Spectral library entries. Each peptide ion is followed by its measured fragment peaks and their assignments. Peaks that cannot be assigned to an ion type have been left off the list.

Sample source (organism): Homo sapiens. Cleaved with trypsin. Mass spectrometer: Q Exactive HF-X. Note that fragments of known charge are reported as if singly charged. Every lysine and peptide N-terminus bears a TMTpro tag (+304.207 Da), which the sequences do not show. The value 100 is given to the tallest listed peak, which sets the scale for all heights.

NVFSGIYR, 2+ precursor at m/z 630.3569
809.449 ... 12 b5 / 595.320 ... 8 y5 / 518.327 ... 20 b2 / 419.258 ... 16 b1 / 338.183 ... 8 y2
321.156 ... 20 y2-NH3 / 305.214 ... 18 cleaved tag / 175.119 ... 52 y1 / 158.092 ... 12 y1-NH3 / 136.076 ... 100 imm. Y
120.081 ... 14 imm. F
How sure: firm